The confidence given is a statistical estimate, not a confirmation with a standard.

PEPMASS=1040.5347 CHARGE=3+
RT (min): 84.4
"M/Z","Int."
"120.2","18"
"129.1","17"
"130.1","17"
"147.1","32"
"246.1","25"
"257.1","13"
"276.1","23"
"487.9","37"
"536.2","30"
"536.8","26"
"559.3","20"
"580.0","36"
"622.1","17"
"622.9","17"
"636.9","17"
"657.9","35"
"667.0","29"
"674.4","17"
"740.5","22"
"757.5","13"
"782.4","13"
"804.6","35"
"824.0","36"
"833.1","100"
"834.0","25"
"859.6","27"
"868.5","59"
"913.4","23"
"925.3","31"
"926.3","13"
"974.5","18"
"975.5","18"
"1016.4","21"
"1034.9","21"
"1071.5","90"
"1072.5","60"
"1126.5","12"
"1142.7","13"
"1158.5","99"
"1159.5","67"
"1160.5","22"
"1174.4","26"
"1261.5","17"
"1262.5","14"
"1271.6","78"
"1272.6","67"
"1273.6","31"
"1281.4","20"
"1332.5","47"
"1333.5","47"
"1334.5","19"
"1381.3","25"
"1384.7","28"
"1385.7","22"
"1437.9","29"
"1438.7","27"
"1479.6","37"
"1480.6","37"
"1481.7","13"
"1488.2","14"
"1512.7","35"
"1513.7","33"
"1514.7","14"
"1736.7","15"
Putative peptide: unidentified

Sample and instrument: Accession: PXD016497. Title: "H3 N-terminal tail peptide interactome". Taxon: Xenopus laevis. Sample details: material: egg extract; extract: biotinylated H3.3 N-terminal tail peptide pull-down, streptavidin beads. Proteolysis was carried out with trypsin. Fragmentation by HCD; spectra measured on Orbitrap Fusion. Low-resolution MS/MS; allow 0.5 m/z on fragment masses.